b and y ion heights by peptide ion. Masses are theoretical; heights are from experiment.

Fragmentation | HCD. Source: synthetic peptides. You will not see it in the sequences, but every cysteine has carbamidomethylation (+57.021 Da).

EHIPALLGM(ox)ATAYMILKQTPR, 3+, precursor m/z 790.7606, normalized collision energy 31
175.12 5 y1
267.11 100 b2
272.17 7 y2
373.22 5 y3
380.19 92 b3
489.76 1 b9++
501.28 8 y4
575.33 1 y9++
629.37 12 y5
661.37 5 b6
661.37 5 y11++
742.46 14 y6
798.92 9 y14++
855.54 8 y7
912.00 8 y16++
947.52 5 y17++
986.58 10 y8
996.04 83 y18++
1052.59 6 y19++
1149.64 13 y9
1220.68 8 y10
1321.73 10 y11
1392.77 5 y12
1596.82 3 y14

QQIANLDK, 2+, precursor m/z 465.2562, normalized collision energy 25
147.11 17 y1
257.12 13 b2
262.14 20 y2
337.20 12 y6++
370.21 2 b3
375.22 17 y3
401.23 1 y7++
441.25 1 b4
489.27 38 y4
560.30 100 y5
668.37 1 b6
673.39 64 y6
783.40 2 b7
801.45 3 y7

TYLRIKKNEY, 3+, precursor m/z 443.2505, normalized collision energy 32
182.08 25 y1
265.12 5 b2
267.66 1 b4++
311.12 1 y2
378.20 1 b3
425.17 2 y3
452.29 1 b7++
475.77 6 y7++
509.31 19 b8++
532.32 100 y8++
534.30 3 b4
553.26 8 y4
573.84 7 b9++
613.85 54 y9++
681.36 2 y5
775.48 3 b6
794.44 2 y6
903.58 1 b7
950.54 1 y7

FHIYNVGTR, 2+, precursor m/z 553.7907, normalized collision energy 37
175.12 10 y1
276.17 1 y2
285.13 100 b2
333.19 5 y3
398.22 15 b3
432.26 4 y4
480.26 12 y8++
546.30 9 y5
561.28 1 b4
675.32 1 b5
709.36 51 y6
774.39 1 b6
822.45 54 y7
831.41 1 b7
959.51 1 y8

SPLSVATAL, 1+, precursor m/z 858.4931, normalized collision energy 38
132.10 3 y1
185.09 57 b2
203.14 8 y2
298.18 100 b3
304.19 2 y3
375.22 1 y4
385.21 61 b4
484.28 11 b5
555.31 6 b6
656.36 1 b7